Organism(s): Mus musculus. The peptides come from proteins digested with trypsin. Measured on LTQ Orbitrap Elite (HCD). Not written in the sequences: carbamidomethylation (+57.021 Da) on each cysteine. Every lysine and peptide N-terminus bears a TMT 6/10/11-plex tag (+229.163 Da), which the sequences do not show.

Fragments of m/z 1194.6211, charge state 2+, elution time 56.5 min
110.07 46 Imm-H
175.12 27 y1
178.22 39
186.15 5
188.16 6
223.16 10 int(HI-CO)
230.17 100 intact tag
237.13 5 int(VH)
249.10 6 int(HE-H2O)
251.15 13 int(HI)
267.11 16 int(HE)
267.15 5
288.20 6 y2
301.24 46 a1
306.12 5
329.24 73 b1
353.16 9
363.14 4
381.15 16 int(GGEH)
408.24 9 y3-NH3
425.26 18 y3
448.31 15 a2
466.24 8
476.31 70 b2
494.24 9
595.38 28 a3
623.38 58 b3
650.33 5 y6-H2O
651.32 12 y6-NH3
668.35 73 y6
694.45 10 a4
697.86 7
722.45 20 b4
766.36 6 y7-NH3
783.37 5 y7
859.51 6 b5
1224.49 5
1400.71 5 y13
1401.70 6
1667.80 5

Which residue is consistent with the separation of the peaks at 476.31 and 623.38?
Observed 147.07, residue mass 147.07, matched to phenylalanine (F).

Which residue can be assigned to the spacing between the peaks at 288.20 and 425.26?
The residue matching the gap of 137.06 is histidine (H), residue mass 137.06.

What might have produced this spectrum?
VFFVHEGYQGLVDGGEHIR
Posterior probability: 99%

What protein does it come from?
ATP-dependent 6-phosphofructokinase, muscle type (Pfkm, P47857), residues 48 to 66.

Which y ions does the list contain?
y1, y2, y3, y6, y7 and y13.